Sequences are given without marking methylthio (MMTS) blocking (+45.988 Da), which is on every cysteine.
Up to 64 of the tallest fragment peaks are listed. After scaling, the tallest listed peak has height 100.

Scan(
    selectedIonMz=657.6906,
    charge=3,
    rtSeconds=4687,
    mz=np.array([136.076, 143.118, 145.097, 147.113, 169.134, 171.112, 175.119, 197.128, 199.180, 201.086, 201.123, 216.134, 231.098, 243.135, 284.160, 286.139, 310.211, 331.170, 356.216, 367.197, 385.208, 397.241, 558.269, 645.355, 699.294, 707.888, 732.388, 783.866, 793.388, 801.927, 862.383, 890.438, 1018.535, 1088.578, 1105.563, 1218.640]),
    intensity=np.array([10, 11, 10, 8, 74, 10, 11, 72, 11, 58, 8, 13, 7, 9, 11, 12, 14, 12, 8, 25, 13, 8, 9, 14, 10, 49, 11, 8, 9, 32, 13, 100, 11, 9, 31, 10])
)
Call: ATPVSTPVISKPSMTTTPR
Estimated probability: 90%
Mods: none
Backbone bonds with an ion: 8 of 18
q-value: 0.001
Protein's organism: Saccharomyces cerevisiae
Observed mass: 1970.050 Da
Annotated peaks:
  145.097 a2
  175.119 y1
  284.160 int PVS
  286.139 int STP
  310.211 int PVI
  385.208 int TPVS
  397.241 int PVIS
  707.888 y13++
  793.388 y7
  801.927 y15++
  890.438 y8
  1018.535 y9
  1105.563 y10
  1218.640 y11

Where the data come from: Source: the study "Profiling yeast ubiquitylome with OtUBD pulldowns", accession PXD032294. The origin of the sample is Saccharomyces cerevisiae. Conditions of this sample: material: whole cell lysate, affinity pulldown eluate; medium: YPD; time: mid-exponential phase. Peptides were generated by digestion with trypsin. Recorded on Q Exactive.